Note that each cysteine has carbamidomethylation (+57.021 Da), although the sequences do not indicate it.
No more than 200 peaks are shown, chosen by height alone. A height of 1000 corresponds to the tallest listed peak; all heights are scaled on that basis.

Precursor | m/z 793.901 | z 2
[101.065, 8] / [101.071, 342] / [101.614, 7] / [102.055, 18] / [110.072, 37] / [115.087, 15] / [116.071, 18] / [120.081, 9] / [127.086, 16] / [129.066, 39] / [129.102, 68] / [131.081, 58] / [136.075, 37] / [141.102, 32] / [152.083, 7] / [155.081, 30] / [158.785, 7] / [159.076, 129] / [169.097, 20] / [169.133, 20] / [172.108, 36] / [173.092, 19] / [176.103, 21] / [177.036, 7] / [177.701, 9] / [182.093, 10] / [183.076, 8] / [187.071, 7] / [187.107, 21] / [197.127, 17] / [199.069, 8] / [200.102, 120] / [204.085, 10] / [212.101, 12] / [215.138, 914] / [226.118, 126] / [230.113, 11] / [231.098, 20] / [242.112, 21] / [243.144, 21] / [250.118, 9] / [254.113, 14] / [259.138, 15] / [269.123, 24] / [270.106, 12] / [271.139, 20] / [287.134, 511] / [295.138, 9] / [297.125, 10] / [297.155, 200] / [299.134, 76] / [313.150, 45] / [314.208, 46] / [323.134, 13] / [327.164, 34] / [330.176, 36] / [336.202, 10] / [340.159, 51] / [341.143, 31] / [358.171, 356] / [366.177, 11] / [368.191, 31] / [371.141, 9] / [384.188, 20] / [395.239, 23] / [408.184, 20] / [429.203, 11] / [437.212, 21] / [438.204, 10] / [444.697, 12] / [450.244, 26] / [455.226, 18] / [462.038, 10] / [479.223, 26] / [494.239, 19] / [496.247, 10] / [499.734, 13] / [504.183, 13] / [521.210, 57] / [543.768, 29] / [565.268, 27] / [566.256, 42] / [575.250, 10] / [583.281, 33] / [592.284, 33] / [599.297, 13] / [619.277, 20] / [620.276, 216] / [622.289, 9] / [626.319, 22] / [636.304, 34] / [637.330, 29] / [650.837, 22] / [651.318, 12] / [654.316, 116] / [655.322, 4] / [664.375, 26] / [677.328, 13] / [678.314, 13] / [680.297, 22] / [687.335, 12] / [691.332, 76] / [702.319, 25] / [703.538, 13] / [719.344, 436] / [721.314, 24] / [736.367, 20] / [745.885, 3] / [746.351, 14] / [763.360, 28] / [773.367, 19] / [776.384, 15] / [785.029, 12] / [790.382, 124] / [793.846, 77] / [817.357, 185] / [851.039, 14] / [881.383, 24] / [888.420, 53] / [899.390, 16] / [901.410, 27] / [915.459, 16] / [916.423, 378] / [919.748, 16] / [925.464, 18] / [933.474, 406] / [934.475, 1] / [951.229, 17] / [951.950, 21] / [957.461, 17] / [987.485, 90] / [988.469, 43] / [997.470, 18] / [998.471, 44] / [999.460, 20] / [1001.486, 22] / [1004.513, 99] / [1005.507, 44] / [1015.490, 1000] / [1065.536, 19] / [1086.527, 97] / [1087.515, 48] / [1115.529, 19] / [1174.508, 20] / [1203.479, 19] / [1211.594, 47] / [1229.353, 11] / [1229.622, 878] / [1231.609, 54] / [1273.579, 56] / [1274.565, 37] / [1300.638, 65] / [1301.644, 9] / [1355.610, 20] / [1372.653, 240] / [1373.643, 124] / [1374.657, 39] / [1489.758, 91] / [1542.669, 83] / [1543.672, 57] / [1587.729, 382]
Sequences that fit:
1) SAQAPQAPGDNHVVPV - 0.99
Modifications: none
Explained intensity: 54%
Cleavages seen: 10 of 15
Protein match: Major vault protein (MVP, Q14764)
Taxon: Homo sapiens
Observed mass: 1585.787 Da
Residues whose order the peaks leave open: S1-A2, P8-D10, N11-H12, P15-V16
Fragment annotation: Q immonium = 101.071; H immonium = 110.072; internal PG-CO = 127.086; a2+ = 131.081; internal AP-CO = 141.102; internal PG = 155.081; b2+ = 159.076; internal AP = 169.097; internal AQ-CO = 172.108; y2-H2O+ = 197.127; internal AQ = 200.102; y2+ = 215.138; internal PQ = 226.118; a3+ = 259.138; b3-H2O+ = 269.123; b3-NH3+ = 270.106; internal AQA = 271.139; b3+ = 287.134; internal QAP = 297.155; y3+ = 314.208; a4+ = 330.176; internal HVV = 336.202; b4-H2O+ = 340.159; b4-NH3+ = 341.143; b4+ = 358.171; internal AQAP = 368.191; b5-H2O+ = 437.212; internal NHVV = 450.244; b5+ = 455.226; internal PGDNH = 521.210; b6-H2O+ = 565.268; b6-NH3+ = 566.256; b6+ = 583.281; internal PGDNHV = 620.276; a7+ = 626.319; b7-H2O+ = 636.304; y13++ = 650.837; b7+ = 654.316; b7+ M+1 = 655.322; y6+ = 664.375; b14-NH3++ = 678.314; b9-H2O+ = 790.382; y9-H2O+ = 915.459; y9+ = 933.474; y9+ M+1 = 934.475; y10-NH3+ = 987.485; y10+ = 1004.513; b12+ = 1174.508; y12+ = 1229.622; b13+ = 1273.579; b14+ = 1372.653

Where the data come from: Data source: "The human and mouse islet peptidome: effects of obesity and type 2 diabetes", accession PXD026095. The study covers Homo sapiens and Mus musculus. The peptides under study were measured in the absence of a protease digestion step. The mass spectrometer used for acquisition was Q Exactive.